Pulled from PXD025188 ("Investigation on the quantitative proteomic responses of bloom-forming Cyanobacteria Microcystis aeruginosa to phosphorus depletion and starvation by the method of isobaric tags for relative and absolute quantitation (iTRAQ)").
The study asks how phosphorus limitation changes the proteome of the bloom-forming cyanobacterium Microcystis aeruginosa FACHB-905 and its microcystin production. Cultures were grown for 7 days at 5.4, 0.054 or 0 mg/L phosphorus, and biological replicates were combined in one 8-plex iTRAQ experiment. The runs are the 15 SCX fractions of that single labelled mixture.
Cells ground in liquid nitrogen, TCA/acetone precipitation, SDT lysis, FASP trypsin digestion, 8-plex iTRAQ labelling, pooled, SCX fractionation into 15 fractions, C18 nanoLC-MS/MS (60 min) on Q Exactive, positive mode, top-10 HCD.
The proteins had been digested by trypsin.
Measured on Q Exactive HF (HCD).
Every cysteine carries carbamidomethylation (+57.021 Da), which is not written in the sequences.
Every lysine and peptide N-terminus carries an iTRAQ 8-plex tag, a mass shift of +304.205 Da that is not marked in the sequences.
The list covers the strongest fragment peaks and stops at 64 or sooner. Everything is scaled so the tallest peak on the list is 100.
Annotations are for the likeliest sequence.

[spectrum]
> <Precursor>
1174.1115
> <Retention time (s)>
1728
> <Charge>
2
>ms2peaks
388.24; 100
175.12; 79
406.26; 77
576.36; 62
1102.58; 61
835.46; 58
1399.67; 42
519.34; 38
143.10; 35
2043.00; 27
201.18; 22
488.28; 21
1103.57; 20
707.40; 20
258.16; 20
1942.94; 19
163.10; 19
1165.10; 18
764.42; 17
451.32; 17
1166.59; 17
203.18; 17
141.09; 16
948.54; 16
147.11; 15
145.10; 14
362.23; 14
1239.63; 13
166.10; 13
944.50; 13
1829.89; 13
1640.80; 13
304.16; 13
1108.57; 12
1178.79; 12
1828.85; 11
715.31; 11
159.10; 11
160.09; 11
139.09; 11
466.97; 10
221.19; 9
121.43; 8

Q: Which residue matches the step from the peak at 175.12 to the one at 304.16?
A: Measured gap 129.04 versus residue mass 129.04: a match to glutamate (E).

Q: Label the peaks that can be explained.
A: y1 at 175.12 | y2 at 304.16 | b1 at 406.26 | y4 at 488.28 | b2 at 519.34 | b3 at 576.36 | b4 at 707.40 | b5 at 764.42 | b6 at 835.46 | y10 at 944.50 | b7 at 948.54 | y12 at 1102.58 | b8 at 1108.57 | p-H2O^2+ at 1165.10 | y13 at 1239.63 | y14 at 1399.67 | y17 at 1640.80 | y19 at 1828.85

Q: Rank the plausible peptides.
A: TLGMGAICHGTGGGTAIAIER, very strong, 99%

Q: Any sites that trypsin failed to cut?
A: It has none.

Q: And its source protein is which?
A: acetyl-CoA C-acetyltransferase (phaA, B0JWU1), residues 399 to 419.

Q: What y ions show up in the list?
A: y1, y2, y4, y10, y12, y13, y14, y17 and y19.

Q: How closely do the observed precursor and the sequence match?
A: The deviation from the calculated m/z of 1174.1118 is -0.3 ppm.